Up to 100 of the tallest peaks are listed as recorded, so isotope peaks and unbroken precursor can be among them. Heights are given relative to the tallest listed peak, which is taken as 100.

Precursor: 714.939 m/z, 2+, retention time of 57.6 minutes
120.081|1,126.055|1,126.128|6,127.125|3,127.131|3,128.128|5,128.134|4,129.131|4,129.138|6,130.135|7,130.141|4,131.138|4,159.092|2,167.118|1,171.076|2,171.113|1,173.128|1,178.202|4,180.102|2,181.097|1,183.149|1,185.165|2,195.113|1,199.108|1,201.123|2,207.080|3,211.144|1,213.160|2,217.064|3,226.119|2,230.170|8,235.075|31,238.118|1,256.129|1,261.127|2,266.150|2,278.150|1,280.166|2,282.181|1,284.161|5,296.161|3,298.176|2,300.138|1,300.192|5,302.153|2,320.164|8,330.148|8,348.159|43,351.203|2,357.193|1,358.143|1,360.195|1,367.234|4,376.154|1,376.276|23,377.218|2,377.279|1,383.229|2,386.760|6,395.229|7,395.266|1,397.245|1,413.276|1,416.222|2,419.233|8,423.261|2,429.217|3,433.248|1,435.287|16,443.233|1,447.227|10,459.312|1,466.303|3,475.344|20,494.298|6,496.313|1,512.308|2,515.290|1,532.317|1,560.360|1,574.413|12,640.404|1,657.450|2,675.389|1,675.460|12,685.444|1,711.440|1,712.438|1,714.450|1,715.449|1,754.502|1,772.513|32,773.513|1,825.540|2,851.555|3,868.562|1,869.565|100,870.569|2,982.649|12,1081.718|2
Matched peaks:
y1 376.276
y2 475.344
y3 574.413
y4 675.460
y5 772.513
y5^2+ 386.760
y6 869.565
y6^2+ 435.287
y7 982.649
y8 1081.718
b2 235.075
b3 348.159
b4 447.227
y4-H2O 657.450
y5-H2O 754.502
y6-H2O 851.555
b2-CH4SO 171.076
b2-H2O 217.064
b3-CH4SO 284.161
b3-H2O 330.148
b4-CH4SO 383.229
b4-H2O 429.217
b5-CH4SO 496.313
a2 207.080
a3 320.164
a4 419.233
internal PP-CO 167.118
internal PT-CO 171.113
internal SL-CO 173.128
internal PT-H2O 181.097
internal LP-CO 183.149
internal LV-CO 185.165
internal PP 195.113
internal PT 199.108
internal SL 201.123
internal LP 211.144
internal LV 213.160
internal PPT-H2O 278.150
internal PTV-H2O 280.166
internal SLV-H2O 282.181
internal PPT 296.161
internal PTV 298.176
internal SLV 300.192
internal PPTV 395.229
internal PTVV 397.245
internal SLVL 413.276
internal PPTVV 494.298
cleaved tag 230.170
reporter ion 126.128
reporter ion 127.125
reporter ion 127.131
reporter ion 128.128
reporter ion 128.134
reporter ion 129.131
reporter ion 129.138
reporter ion 130.135
reporter ion 130.141
reporter ion 131.138
y1 13C 377.279
y5 13C 773.513
y6 13C 870.569
Top candidate: M[Oxidation]SLVLPPTVVK[TMT6plex] (prob. 0.99)
PTMs: oxidation on M1 and a TMT 6/10/11-plex tag on K11
Molecular formula: C63[13C]4H118N13[15N]O17S
Cleavages seen: 9 of 10
Order not fixed by the main ion series: M1-S2

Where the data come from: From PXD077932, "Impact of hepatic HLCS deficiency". The origin of the sample is Mus musculus. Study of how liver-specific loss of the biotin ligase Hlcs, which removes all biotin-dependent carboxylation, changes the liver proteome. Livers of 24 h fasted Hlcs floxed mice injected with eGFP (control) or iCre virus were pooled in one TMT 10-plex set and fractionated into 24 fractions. Sample conditions: run type: fraction series; material: liver; genotype: Hlcs floxed; time: 24 h fasted; tmt mix: eGFP-injected control and iCre-injected Hlcs liver knockout; fraction: 3. Digestion protease: trypsin. Recorded with HCD fragmentation (instrument: Orbitrap Fusion Lumos).